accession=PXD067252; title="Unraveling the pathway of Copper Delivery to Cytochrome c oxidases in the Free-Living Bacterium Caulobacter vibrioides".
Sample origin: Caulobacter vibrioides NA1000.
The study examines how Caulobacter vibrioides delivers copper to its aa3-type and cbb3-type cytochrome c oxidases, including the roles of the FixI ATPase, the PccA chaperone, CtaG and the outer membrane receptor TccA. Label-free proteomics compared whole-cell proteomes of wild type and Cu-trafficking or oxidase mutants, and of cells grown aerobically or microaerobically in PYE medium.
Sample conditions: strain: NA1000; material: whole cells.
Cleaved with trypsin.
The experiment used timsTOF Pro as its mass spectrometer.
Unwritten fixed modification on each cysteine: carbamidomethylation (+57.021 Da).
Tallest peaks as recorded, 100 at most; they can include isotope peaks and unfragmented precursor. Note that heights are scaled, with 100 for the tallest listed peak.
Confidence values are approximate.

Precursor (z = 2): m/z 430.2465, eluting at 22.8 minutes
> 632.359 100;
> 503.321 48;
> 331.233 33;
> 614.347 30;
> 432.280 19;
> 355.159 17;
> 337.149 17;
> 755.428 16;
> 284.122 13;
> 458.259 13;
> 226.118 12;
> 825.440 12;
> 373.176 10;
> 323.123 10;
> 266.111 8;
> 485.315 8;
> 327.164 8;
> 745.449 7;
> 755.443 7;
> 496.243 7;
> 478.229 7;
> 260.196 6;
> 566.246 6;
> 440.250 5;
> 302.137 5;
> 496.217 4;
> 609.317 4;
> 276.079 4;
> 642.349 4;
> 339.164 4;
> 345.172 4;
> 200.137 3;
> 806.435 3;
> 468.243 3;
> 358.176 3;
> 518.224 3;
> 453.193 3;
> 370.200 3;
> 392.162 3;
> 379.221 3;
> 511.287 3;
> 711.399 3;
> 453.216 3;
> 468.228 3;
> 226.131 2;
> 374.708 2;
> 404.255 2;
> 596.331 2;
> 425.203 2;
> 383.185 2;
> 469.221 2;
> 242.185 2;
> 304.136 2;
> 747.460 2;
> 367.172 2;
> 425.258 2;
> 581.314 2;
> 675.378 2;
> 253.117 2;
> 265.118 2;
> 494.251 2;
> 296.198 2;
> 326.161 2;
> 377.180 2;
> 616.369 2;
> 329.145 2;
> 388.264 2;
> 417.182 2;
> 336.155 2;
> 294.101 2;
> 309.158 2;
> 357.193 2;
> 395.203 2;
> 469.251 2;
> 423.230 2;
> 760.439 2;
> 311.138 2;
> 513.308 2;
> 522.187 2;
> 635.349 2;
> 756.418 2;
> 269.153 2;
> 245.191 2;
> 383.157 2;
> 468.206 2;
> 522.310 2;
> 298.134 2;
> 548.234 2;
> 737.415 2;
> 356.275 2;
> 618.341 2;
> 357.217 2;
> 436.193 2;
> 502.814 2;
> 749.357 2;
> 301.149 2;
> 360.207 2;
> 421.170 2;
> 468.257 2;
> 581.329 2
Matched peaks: y2 (260.196); y3 (331.233); y4 (432.280); y5 (503.321); y6 (632.359); y7 (745.449); y2-18 (242.185); y6-18 (614.347); b3-18 (339.164); a2 (200.137)
Peptide matches:
* NIEATALK (confidence 99%)
Mods: none; Monoisotopic mass: 858.4811 Da; Share of listed intensity explained: 42%; Bonds covered: 6 of 7; Protein match: Ribonuclease E (rne, A0A0H3CAR6); Neutral mass: 858.478 Da; Order not fixed by the main ion series: L7-K8